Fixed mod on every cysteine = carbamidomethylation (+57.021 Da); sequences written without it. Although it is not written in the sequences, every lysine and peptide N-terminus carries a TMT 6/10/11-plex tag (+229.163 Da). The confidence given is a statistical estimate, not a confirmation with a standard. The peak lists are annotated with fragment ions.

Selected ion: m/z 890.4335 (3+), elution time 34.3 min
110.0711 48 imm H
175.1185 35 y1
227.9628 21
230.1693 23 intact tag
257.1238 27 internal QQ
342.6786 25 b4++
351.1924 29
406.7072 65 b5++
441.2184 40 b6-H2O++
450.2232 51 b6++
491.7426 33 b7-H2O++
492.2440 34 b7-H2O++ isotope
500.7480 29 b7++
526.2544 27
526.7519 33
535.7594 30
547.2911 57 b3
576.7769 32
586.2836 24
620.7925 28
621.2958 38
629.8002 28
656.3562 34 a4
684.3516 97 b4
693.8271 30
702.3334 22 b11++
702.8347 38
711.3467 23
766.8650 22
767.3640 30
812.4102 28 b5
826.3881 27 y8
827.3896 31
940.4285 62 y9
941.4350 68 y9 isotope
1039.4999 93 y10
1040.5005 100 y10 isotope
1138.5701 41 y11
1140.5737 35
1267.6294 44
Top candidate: ETSHQSTSTSQQVVNSSSSTTTR - 99%
Calculated mass: 2668.2739 Da; Intensity explained: 66%; Backbone bonds with an ion: 11 of 22; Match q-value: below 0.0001; Residues whose order the peaks leave open: E1-S3, S8-Q11, S16-T22

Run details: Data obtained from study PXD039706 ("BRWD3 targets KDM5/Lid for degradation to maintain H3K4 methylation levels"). Sample source (organism): Drosophila melanogaster. Experimental condition: material: embryos; time: 18-24 h after egg laying; extract: anti-HA immunoprecipitation; mixed conditions: BRWD3-HA IP and Oregon-R control IP, 3 replicates each. Digestion protease: trypsin. Instrument: Orbitrap Fusion, HCD.